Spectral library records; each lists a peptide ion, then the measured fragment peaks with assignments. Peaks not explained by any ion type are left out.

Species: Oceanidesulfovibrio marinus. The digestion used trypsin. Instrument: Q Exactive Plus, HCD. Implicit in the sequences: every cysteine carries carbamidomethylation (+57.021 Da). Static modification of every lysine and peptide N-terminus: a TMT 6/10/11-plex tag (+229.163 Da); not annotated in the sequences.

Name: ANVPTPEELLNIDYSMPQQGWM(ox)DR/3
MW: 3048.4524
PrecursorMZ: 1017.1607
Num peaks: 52
136.076 8 Imm-Y
175.119 17 y1
200.139 11 int(LN-CO)
226.119 17 int(PQ)
227.102 14 int(PE)
228.134 21 int(LN)
290.146 8 y2
328.150 4 int(TPE)
341.218 10 int(LLN)
343.161 10 int(NID)
348.118 4 int(DYS-H2O)
354.177 11 int(PQQ)
356.145 59 int(PEE)
366.129 4 int(DYS)
373.183 4 y3-CH4SO
415.250 10 b2
437.181 10 y3
456.244 5 int(LNID)
469.229 15 int(PEEL)
485.230 5 y8-CH4SO²⁺
486.323 10 a3
508.717 4 y8-NH3²⁺
514.318 76 b3
517.229 32 y8²⁺
554.245 14 int(PTPEE)
582.315 7 int(PEELL)
582.749 6 y9²⁺
606.233 4 y4-NH3
616.283 7 y5-CH4SO
623.261 5 y4
667.330 5 int(PTPEEL)
680.281 18 y5
694.408 7 b5-H2O
696.355 9 int(PEELLN)
712.419 100 b5
744.342 4 y6-CH4SO
808.341 9 y6
938.514 13 b7
969.453 44 y8-CH4SO
1033.452 77 y8
1067.557 44 b8
1100.493 8 y9-CH4SO
1164.491 12 y9
1180.641 26 b9
1187.525 11 y10-CH4SO
1251.523 17 y10
1293.724 18 b10
1350.590 6 y11-CH4SO
1407.769 9 b11
1414.589 8 y11
1465.615 9 y12-CH4SO
1529.615 13 y12
Estimated probability: 99%